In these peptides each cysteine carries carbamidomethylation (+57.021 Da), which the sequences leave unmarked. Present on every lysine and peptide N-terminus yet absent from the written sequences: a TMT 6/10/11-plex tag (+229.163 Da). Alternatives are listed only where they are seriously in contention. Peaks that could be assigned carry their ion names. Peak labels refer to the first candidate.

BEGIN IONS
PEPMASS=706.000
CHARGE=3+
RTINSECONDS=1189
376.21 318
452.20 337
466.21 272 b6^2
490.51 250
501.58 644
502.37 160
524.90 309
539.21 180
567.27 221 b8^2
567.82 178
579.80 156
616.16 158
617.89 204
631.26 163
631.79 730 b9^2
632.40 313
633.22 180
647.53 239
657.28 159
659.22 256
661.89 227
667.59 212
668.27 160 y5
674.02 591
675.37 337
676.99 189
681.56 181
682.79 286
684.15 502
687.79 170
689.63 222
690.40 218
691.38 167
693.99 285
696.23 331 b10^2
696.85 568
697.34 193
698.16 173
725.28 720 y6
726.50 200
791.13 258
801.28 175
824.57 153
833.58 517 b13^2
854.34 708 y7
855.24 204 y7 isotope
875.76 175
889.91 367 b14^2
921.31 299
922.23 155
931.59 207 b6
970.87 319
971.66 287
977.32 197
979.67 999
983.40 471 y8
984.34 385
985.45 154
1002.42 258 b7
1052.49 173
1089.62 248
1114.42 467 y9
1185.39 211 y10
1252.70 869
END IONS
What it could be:
#1 RDEMGLAMEEGCGIYR - 99%
Modifications: only the fixed ones | Chemical formula: C84[13C]4H143N24[15N]O29S3 | Share of listed intensity explained: 30% | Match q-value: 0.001 | Protein: Fumarate reductase flavoprotein subunit (frdA, P00363) | Precursor neutral mass: 2114.978 Da | Specificity: one end was not made by the enzyme

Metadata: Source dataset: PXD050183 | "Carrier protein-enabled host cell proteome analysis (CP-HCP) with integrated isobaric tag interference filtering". In terms of species, the sample is from Escherichia coli. Recorded for this sample: strain: DH5-alpha; material: cell lysate digest; medium: LB broth. The proteins had been digested by trypsin. Precursors were fragmented using CID; instrument: Orbitrap Fusion. Fragment masses are of low resolution, good to about 0.5 m/z.